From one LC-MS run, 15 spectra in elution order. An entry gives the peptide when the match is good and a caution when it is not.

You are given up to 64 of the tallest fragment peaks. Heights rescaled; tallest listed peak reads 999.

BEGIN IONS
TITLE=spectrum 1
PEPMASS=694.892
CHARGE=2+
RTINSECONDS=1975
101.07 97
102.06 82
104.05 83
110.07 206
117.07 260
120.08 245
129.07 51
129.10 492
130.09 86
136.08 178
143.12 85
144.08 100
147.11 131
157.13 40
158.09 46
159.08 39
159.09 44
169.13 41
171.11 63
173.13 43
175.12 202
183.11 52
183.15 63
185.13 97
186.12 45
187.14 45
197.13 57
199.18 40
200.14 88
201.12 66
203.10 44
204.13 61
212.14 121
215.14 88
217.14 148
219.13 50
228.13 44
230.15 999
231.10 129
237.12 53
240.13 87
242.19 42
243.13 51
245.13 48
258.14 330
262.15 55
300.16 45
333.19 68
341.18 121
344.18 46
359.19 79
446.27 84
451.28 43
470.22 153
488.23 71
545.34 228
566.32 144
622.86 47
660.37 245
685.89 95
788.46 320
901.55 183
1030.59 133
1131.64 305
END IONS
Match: [Carbamidomethyl]-SLTEIKDVLASR (fairly high, 85%)
Neutral mass: 1387.769 Da
Fragment annotation:
230.15 → a2
258.14 → b2
788.46 → y7
1131.64 → y10
117.07 → a1
660.37 → y6
545.34 → y5
175.12 → y1
901.55 → y8
470.22 → b4-18
566.32 → y10^2
1030.59 → y9
231.10 → int TE
341.18 → b3-18
185.13 → int LA
685.89 → prec-18^2
215.14 → int LT
240.13 → b2-18
446.27 → y4
102.06 → immonium E
359.19 → b3
488.23 → b4
333.19 → y3
197.13 → int LT-18
262.15 → y2
243.13 → int EI
622.86 → y11^2
158.09 → y1-17
344.18 → int LTE
187.14 → int LT-28
203.10 → int TE-28
451.28 → y8^2
242.19 → int IK
157.13 → int LA-28
159.08 → int AS

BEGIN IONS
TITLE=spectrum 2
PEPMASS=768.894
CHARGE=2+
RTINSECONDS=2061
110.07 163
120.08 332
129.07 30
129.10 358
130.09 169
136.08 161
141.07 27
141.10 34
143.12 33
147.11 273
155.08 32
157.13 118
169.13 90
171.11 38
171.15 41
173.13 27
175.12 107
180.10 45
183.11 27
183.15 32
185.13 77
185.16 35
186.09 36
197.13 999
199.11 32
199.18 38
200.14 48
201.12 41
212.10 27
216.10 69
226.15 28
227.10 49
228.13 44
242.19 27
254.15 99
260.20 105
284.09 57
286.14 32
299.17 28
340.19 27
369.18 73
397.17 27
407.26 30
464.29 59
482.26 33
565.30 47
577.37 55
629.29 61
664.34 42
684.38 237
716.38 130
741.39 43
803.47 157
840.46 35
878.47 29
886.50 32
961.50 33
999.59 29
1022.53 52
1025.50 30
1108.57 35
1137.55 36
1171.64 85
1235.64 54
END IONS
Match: ALNTDGSTLFNVER (medium, 65%)
Neutral mass: 1535.773 Da
Fragment annotation:
120.08 → immonium F
157.13 → a2
175.12 → y1
185.13 → b2
1022.53 → y9
664.34 → y5
1137.55 → y10
878.47 → y7
299.17 → b3

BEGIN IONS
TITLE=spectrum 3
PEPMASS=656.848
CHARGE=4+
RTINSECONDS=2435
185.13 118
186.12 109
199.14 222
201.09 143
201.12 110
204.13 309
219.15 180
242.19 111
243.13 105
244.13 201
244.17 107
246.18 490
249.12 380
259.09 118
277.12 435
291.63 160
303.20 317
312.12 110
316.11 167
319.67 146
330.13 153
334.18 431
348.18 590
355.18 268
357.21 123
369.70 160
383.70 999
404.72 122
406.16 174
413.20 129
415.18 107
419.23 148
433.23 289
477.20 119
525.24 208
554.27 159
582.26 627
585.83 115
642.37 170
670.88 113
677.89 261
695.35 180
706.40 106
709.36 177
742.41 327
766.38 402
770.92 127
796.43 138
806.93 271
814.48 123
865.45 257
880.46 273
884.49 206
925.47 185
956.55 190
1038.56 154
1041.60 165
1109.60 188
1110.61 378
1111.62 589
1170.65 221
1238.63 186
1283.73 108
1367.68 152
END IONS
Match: SGK[Carbamidomethyl]DHLAVFEEALENIRPSVEVK (very low, 25%); else [Carbamidomethyl]-SGKDHLAVFEEALENIRPSVEVK (very low, 20%); else SGKDH[Carbamidomethyl]LAVFEEALENIRPSVEVK (very low, 20%)
Same sequence; the site is what is uncertain.
Neutral mass: 2623.363 Da
Fragment annotation (first sequence):
383.70 → b7^2
582.26 → b5
348.18 → b6^2
246.18 → y2
277.12 → int FE
766.38 → b7
249.12 → int FE-28
742.41 → y13^2
433.23 → b8^2
880.46 → y15^2
806.93 → y14^2
677.89 → y12^2
865.45 → b8
1170.65 → y10
695.35 → b6
406.16 → int FEE
642.37 → y11^2
1041.60 → y9
291.63 → b5^2
554.27 → a5
330.13 → int EEA
201.09 → int EA
413.20 → int PSVE
357.21 → y3-18
814.48 → y7
477.20 → int FEEA
185.13 → int LA
259.09 → int EE
585.83 → y10^2
312.12 → int EEA-18
1283.73 → y11
243.13 → int LE

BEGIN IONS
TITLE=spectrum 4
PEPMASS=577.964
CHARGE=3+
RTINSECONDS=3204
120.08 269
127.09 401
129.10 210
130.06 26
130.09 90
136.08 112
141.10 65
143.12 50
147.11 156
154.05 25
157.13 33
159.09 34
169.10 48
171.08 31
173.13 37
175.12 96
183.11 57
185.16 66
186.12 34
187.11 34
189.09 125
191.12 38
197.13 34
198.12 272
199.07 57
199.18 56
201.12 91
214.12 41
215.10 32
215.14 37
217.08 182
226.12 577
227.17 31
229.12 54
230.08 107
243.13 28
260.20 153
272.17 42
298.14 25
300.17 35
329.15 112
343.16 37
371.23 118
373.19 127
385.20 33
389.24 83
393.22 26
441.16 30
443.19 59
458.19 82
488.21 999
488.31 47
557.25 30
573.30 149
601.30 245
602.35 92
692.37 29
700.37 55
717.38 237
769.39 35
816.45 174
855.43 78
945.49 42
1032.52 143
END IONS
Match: [Carbamidomethyl]-PAFDIVSEVDNVELK (medium, 75%)
Neutral mass: 1730.870 Da
Fragment annotation:
488.21 → b4
226.12 → b2
127.09 → a1
198.12 → a2
120.08 → immonium F
601.30 → b5
717.38 → y6
129.10 → y1-18
217.08 → int SE
816.45 → y7
147.11 → y1
260.20 → y2
573.30 → a5
1032.52 → y9
373.19 → b3
189.09 → int SE-28
371.23 → y3-18
329.15 → int VDN
230.08 → int DN
602.35 → y5
201.12 → int DI-28
130.09 → y1-17
389.24 → y3
458.19 → int EVDN
199.07 → int SE-18
700.37 → b6
229.12 → int DI
169.10 → int VS-18
488.31 → y4
945.49 → y8
214.12 → int NV
343.16 → int NVE
215.14 → int EL-28
769.39 → b7-18
186.12 → int NV-28
187.11 → int VS
215.10 → int VD
243.13 → int EL

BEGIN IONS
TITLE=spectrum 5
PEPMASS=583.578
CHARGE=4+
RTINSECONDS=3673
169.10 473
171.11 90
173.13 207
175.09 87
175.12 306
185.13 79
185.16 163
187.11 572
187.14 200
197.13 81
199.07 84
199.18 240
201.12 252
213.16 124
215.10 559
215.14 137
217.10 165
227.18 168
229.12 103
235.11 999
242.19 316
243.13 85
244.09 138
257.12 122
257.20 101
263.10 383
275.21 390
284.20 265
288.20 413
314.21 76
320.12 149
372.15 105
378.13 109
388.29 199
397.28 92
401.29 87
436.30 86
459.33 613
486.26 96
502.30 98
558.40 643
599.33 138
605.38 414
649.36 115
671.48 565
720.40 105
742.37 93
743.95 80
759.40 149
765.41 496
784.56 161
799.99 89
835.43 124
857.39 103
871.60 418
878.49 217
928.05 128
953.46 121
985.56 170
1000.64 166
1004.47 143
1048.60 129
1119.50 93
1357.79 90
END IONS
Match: VDFDGAQLKEN[Deamidated]LESLLVALKK (fairly high, 90%)
Neutral mass: 2330.283 Da
Fragment annotation:
558.40 → y5
459.33 → y4
187.11 → a2
671.48 → y6
215.10 → b2
871.60 → y8
275.21 → y2
284.20 → int LVA
388.29 → y3
985.56 → y18^2
1000.64 → y9
784.56 → y7
320.12 → int FDG
244.09 → int DGA
928.05 → y17^2
257.12 → int GAQ
378.13 → int DFD
372.15 → int DGAQ
257.20 → y2-18
486.26 → int LKEN[Deamidated]
397.28 → int LLVA
1357.79 → y12
799.99 → y14^2
436.30 → y8^2
314.21 → int SLL

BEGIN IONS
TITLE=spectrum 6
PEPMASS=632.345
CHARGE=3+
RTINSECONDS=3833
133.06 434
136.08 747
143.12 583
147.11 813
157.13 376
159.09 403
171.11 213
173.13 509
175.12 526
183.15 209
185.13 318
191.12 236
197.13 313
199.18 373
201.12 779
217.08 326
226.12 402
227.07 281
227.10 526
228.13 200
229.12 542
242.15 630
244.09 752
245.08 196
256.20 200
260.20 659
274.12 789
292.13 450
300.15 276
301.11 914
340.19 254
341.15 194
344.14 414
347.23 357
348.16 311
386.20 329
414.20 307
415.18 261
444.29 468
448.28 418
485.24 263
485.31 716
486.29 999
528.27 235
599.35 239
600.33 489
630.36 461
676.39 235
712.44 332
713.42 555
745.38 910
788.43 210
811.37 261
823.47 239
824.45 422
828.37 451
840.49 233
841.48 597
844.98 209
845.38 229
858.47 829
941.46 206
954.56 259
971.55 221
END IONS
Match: DQGIALDDLLQLN[Deamidated]PQIK (medium, 70%); else DQGIALDDLLQLNPQ[Deamidated]IK (very low, 25%)
Same sequence; the site is what is uncertain.
Neutral mass: 1894.013 Da
Fragment annotation (first sequence):
301.11 → b3
147.11 → y1
244.09 → b2
485.31 → y4
260.20 → y2
242.15 → int GIA
841.48 → y7
713.42 → y6
600.33 → y5
828.37 → b8
824.45 → y7-17
344.14 → int LDD
386.20 → a4
414.20 → b4
227.07 → b2-17
300.15 → int ALD
485.24 → b5
415.18 → int ALDD
954.56 → y8
941.46 → b9
341.15 → int N[Deamidated]PQ

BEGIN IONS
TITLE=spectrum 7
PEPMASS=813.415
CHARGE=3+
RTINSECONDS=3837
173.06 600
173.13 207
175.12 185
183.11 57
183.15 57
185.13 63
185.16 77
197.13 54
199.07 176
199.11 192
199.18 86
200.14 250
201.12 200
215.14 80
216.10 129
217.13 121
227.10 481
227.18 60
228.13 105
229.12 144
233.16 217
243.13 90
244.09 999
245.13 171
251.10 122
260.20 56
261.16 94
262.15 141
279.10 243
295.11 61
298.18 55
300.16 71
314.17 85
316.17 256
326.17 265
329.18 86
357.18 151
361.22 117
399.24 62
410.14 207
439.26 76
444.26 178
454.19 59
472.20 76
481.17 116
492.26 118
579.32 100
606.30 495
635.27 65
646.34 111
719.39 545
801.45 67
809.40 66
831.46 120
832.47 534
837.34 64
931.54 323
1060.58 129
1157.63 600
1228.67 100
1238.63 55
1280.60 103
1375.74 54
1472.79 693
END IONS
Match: DGAIDYMAKPFAPEVLLNMVSR picked at isotope +1 (high, 99%)
Neutral mass: 2437.223 Da (M+1 peak)
Fragment annotation:
244.09 → b3
1472.79 → y13
1157.63 → y10
173.06 → b2
719.39 → y6
832.47 → y7
606.30 → y5
227.10 → int PE
931.54 → y8
326.17 → int PEV
316.17 → int PFA
200.14 → int AK
279.10 → int DY
410.14 → int DYM
201.12 → int ID-28
199.11 → int PE-28
175.12 → y1
444.26 → int AKPF
245.13 → int PF
357.18 → b4
229.12 → int ID
262.15 → y2
216.10 → a3
1060.58 → y9
251.10 → int DY-28
217.13 → int PF-28
492.26 → y4
361.22 → y3
481.17 → int DYMA
228.13 → int LN
1280.60 → b12
579.32 → y10^2
1228.67 → y11
199.18 → int LL-28
329.18 → a4
439.26 → int PEVL
472.20 → b5
300.16 → int AID
635.27 → b6
837.34 → b8
185.13 → int AI
295.11 → int YM
227.18 → int LL
454.19 → b5-18
1375.74 → y12

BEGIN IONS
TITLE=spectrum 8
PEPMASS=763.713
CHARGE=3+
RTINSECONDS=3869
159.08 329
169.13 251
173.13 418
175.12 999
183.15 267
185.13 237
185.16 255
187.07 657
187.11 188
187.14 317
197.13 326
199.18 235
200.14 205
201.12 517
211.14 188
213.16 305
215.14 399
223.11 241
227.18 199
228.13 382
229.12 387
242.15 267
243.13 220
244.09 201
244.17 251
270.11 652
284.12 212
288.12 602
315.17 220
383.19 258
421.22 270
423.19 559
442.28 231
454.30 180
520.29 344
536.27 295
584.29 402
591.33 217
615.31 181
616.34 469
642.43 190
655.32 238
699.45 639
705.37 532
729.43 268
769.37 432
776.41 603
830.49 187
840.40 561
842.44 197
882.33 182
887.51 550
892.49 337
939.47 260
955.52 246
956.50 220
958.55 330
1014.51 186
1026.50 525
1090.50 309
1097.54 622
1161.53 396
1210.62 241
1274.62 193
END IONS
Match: GETLADSVQIIASYANAYVM[Oxidation]R picked at isotope +1 (high, 99%)
Neutral mass: 2288.117 Da (M+1 peak)
Fragment annotation:
175.12 → y1
187.07 → b2
270.11 → b3-18
1097.54 → y10-64
776.41 → y7-64
288.12 → b3
840.40 → y7
705.37 → y6-64
1026.50 → y9-64
769.37 → y6
584.29 → y4
1161.53 → y10
520.29 → y4-64
159.08 → a2
1090.50 → y9
421.22 → y3
939.47 → y8-64
383.19 → b4-18
1210.62 → y11-64
655.32 → y5
315.17 → int SVQ
591.33 → y5-64
842.44 → y15-18^2
1274.62 → y11
1014.51 → b10
454.30 → int VQII

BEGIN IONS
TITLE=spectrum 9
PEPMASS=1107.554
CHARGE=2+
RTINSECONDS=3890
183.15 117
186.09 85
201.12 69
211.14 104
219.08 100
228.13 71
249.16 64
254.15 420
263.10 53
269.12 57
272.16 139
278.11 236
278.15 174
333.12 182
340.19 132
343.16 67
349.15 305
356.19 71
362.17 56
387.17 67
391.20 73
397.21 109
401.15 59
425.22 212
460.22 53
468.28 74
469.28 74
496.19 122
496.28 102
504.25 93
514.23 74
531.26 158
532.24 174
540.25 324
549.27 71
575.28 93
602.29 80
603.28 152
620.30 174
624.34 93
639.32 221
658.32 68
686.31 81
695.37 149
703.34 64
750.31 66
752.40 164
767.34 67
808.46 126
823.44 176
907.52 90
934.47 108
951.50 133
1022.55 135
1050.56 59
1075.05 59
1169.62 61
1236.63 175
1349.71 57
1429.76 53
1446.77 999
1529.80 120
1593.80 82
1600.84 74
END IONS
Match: ASIYNAM[Oxidation]PLEGVQALVDFMK picked at isotope +1 (high, 99%)
Neutral mass: 2213.093 Da (M+1 peak)
Fragment annotation:
1446.77 → y13
254.15 → b3-18
540.25 → y4
349.15 → int YNA
278.11 → int YN
639.32 → y5
425.22 → y3
333.12 → int NAM[Oxidation]
823.44 → y7
1236.63 → y11
532.24 → b5-17
620.30 → b6
278.15 → y2
752.40 → y6
531.26 → b5-18
603.28 → b6-17
272.16 → b3
951.50 → y8
340.19 → int PLE
496.19 → int YNAM[Oxidation]
1529.80 → y14-64
183.15 → int PL-28
397.21 → int PLEG
934.47 → y8-17
211.14 → int PL
496.28 → int PLEGV
219.08 → int AM[Oxidation]
624.34 → int PLEGVQ
186.09 → int NA
1593.80 → y14
602.29 → b6-18
1600.84 → y15-64
391.20 → int IYN
228.13 → int VQ
549.27 → b5
356.19 → int GVQA
201.12 → int SI
767.34 → b7
750.31 → b7-17
703.34 → b7-64
1050.56 → y9
1075.05 → prec-64^2
1349.71 → y12
362.17 → int VDF
263.10 → int DF

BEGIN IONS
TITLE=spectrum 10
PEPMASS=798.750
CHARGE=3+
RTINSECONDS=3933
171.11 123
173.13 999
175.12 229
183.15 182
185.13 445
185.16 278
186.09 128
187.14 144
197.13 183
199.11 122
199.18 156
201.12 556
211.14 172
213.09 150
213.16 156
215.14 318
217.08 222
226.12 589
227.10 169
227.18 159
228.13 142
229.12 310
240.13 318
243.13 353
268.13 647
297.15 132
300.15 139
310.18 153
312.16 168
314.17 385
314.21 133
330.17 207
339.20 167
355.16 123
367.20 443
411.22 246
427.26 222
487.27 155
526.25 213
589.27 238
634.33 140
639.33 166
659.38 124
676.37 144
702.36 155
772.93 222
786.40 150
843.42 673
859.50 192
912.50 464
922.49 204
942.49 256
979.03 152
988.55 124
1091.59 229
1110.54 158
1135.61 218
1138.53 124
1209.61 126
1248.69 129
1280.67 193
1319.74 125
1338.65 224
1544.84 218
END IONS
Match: SIIDSINHTEVELVGFIDTYK picked at isotope +1 (high, 99%)
Neutral mass: 2393.228 Da (M+1 peak)
Fragment annotation:
173.13 → a2
843.42 → y7
201.12 → b2
942.49 → y8
411.22 → y3
1338.65 → b12
526.25 → y4
330.17 → int TEV
312.16 → int TEV-18
639.33 → y5
1110.54 → b10
310.18 → y2
786.40 → y6
314.21 → b3
1209.61 → b11

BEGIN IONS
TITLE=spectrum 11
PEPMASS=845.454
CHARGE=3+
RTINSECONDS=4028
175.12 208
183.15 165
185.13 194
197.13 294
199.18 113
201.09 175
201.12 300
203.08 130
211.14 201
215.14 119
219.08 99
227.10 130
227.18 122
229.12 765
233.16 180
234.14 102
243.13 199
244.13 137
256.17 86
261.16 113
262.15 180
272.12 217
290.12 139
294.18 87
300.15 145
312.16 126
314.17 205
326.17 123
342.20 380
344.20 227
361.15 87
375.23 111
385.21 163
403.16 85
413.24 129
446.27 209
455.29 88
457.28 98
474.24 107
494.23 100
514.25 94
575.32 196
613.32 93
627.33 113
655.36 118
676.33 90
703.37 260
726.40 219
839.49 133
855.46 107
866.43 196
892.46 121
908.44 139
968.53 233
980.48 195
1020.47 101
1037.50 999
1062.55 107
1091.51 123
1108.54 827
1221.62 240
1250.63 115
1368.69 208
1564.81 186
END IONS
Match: VEILAEALEPVFIAGNYQEALSR picked at isotope +2 (high, 99%)
Neutral mass: 2533.340 Da (M+2 peak)
Fragment annotation:
1037.50 → y9
1108.54 → y10
229.12 → b2
342.20 → b3
201.12 → a2
197.13 → int PV
703.37 → y6
1221.62 → y11
968.53 → b9
344.20 → int PVF
726.40 → b7
272.12 → int AEA
446.27 → y4
1368.69 → y12
175.12 → y1
314.17 → int LAE
243.13 → int EI
866.43 → y7
575.32 → y5
980.48 → y8
185.13 → int LA
1564.81 → y14
233.16 → int FI-28
262.15 → y2
201.09 → int AE
385.21 → int LAEA
839.49 → b8
227.10 → int EP
1091.51 → y10-17
326.17 → int EPV
227.18 → int IL
215.14 → int EI-28
655.36 → b6
199.18 → int IL-28
261.16 → int FI
375.23 → y3
1020.47 → y9-17
457.28 → int PVFI
455.29 → b4

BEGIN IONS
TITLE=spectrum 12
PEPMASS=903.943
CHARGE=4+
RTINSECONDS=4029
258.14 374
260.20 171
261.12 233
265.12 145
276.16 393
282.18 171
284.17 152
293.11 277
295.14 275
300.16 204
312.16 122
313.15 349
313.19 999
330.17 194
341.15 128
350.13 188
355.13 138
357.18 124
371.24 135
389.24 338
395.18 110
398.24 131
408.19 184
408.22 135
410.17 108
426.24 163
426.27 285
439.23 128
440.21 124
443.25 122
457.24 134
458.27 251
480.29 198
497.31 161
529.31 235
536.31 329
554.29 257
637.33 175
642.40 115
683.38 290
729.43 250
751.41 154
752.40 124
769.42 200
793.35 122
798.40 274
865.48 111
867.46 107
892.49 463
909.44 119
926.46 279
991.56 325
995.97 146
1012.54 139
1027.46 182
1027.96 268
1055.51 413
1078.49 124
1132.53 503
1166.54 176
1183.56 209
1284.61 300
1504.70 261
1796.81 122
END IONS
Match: NVVIAGNTLFPNTLQTMYEGYTQEQDFFIEK picked at isotope +2 (fairly high, 95%)
Neutral mass: 3611.743 Da (M+2 peak)
Fragment annotation:
313.19 → b3
1055.51 → y8
276.16 → y2
258.14 → y2-18
313.15 → int PNT
389.24 → y3
536.31 → y4
1284.61 → y10
683.38 → y5
426.27 → b4
926.46 → y7
293.11 → int YE
295.14 → int PNT-18
798.40 → y6
1504.70 → y12
554.29 → int PNTLQ
1183.56 → y9
769.42 → b8
350.13 → int YEG
1166.54 → y9-17
426.24 → int PNTL
497.31 → b5
751.41 → b8-18
265.12 → int YT
1012.54 → b10-17
457.24 → int NTLQ
1796.81 → y14
909.44 → y7-17
865.48 → b9-17
410.17 → int DFF

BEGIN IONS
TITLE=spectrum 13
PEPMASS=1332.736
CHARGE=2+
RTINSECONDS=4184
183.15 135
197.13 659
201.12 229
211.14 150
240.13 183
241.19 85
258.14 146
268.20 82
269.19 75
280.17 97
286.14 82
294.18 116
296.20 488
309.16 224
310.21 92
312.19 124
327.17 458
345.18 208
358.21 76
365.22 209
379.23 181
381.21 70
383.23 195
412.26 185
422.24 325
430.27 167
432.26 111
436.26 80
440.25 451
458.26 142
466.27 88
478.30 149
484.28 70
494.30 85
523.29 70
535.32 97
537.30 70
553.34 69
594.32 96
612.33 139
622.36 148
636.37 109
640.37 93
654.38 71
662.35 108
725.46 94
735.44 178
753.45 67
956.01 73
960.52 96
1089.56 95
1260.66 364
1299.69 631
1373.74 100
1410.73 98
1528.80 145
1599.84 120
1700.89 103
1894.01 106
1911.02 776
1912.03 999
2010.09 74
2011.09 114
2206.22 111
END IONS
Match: SIGSLPVVPLTATQPIENALTEWVK picked at isotope +1 (high, 99%)
Neutral mass: 2663.457 Da (M+1 peak)
Fragment annotation:
1912.03 → y17 13C
1911.02 → y17
197.13 → int PV
1299.69 → y11
296.20 → int PVV
327.17 → b4-18
440.25 → b5-18
201.12 → b2
345.18 → b4
383.23 → int PLTA
240.13 → b3-18
735.44 → b8-18
430.27 → a5
211.14 → int LP
258.14 → b3
1528.80 → y13
458.26 → b5
612.33 → int PLTATQ
183.15 → int LP-28
312.19 → int PLT
1599.84 → y14
294.18 → int PLT-18
2011.09 → y18 13C
432.26 → y3
2206.22 → y20
636.37 → b7-18
662.35 → y5
1700.89 → y15
1410.73 → y12-17
960.52 → y8
1089.56 → y9
725.46 → a8
310.21 → int LPV
2010.09 → y18
956.01 → y17^2
654.38 → b7
484.28 → int PLTAT
537.30 → b6-18
753.45 → b8

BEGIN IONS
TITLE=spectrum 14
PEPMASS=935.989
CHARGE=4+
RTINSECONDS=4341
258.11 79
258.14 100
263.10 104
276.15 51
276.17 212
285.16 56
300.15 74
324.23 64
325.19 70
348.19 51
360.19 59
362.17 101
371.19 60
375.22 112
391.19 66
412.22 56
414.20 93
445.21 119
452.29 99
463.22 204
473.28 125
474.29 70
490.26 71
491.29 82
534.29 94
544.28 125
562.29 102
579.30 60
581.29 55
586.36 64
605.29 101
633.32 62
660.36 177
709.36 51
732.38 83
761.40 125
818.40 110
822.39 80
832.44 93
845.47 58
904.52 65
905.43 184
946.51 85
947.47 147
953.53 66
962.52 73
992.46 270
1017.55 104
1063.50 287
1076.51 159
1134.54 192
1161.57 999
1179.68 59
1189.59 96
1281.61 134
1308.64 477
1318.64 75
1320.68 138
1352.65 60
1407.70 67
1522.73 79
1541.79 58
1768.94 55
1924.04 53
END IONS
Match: NIGEILELAGC[Carbamidomethyl]DRLTISPNLLQELEDATGEVVEK picked at isotope +2 (fairly high, 85%)
Neutral mass: 3739.927 Da (M+2 peak)
Fragment annotation:
660.36 → y6
1076.51 → y10
947.47 → y9
761.40 → y7
375.22 → y3
258.14 → y2-18
1189.59 → y11
414.20 → b4
832.44 → y8
1318.64 → y12
300.15 → int IGE
474.29 → y4
325.19 → int PNL
953.53 → b9
371.19 → int LQE
412.22 → int ISPN
285.16 → b3
1768.94 → b16
276.15 → y2

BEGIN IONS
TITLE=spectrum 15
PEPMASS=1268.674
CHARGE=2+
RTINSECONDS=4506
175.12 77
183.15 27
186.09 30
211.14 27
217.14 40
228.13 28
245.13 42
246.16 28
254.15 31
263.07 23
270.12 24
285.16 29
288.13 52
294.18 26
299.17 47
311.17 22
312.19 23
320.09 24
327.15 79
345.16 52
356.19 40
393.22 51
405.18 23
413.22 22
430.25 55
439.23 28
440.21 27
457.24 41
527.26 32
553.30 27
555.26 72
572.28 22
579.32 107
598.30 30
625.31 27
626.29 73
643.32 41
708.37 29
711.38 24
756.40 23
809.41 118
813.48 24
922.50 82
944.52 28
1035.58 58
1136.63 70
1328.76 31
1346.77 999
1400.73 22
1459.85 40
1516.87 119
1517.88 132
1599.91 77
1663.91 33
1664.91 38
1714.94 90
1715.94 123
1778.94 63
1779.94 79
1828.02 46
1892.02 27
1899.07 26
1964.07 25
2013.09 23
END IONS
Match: WTGINALDM[Oxidation]GIPLTLITESVFAR picked at isotope +2 (high, 99%)
Neutral mass: 2535.333 Da (M+2 peak)
Fragment annotation:
1346.77 → y12
1517.88 → y14 13C
1715.94 → y16-64 13C
1516.87 → y14
809.41 → y7
579.32 → y5
1714.94 → y16-64
922.50 → y8
1779.94 → y16 13C
327.15 → b3-18
1599.91 → y15-64
175.12 → y1
626.29 → b6-17
555.26 → b5-17
1136.63 → y10
1778.94 → y16
1035.58 → y9
288.13 → b2
345.16 → b3
393.22 → y3
299.17 → int INA
1828.02 → y17-64
643.32 → b6
356.19 → int GINA
1459.85 → y13
1664.91 → y15 13C
1663.91 → y15
1328.76 → y12-18
186.09 → int NA
708.37 → y6
285.16 → int GIN
228.13 → int IN
246.16 → y2
1892.02 → y17
625.31 → b6-18
183.15 → int IP-28
211.14 → int IP
294.18 → int PLT-18
1899.07 → y18-64
320.09 → int DM[Oxidation]G
270.12 → b2-18
312.19 → int PLT
263.07 → int DM[Oxidation]
756.40 → b7
2013.09 → y19-64
572.28 → b5

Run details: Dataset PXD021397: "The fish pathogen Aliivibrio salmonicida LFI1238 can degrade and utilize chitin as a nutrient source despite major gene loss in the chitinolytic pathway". The biological material was derived from Aliivibrio salmonicida LFI1238. Sample conditions: strain: LFI1238; medium: minimal medium with 1% beta-chitin as sole carbon source; time: mid-exponential phase. The protein sample was treated with trypsin for digestion. How were the spectra acquired? On Q Exactive, using HCD.